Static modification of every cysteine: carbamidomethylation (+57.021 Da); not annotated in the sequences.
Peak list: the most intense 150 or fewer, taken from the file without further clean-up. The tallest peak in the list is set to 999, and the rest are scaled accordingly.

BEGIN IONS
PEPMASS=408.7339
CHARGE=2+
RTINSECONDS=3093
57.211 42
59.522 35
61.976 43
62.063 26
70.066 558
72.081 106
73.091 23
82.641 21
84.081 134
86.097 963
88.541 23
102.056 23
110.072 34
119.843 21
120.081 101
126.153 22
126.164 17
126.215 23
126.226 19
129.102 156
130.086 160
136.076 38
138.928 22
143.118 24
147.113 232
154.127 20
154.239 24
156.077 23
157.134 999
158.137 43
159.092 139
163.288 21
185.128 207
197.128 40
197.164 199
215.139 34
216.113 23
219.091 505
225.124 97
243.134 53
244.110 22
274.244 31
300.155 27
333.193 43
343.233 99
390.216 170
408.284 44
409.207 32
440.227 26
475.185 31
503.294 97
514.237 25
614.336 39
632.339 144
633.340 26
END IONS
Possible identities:
- AIELGWK [confident]
PTMs: none
Monoisotopic mass: 815.4541 Da
Error: -1.1 ppm
Backbone bonds with an ion: 5 of 6
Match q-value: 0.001
Source protein: Mitochondrial ribosomal protein S11 (mRpS11, Q9VEN6)
Species: Drosophila melanogaster
Residues the ladder does not order: A1-I2
Peaks accounted for:
m/z 147.113: y1
m/z 333.193: y2
m/z 390.216: y3
m/z 503.294: y4
m/z 632.339: y5
m/z 185.128: b2
m/z 129.102: y1-H2O
m/z 130.086: y1-NH3
m/z 614.336: y5-H2O
m/z 157.134: a2
m/z 215.139: internal IE-CO
m/z 216.113: internal GW-CO
m/z 225.124: internal IE-H2O
m/z 243.134: internal IE
m/z 244.110: internal GW
m/z 300.155: internal ELG
m/z 84.081: K-NH3 immonium
m/z 86.097: L/I immonium
m/z 102.056: E immonium
m/z 159.092: W immonium
m/z 158.137: a2 13C
m/z 633.340: y5 13C

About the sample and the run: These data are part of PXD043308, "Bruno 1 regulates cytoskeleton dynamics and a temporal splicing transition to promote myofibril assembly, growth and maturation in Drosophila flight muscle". organism=Drosophila melanogaster. The sample: material: flight muscle. The digest was prepared with trypsin. Note that the data were acquired on Q Exactive HF with HCD fragmentation.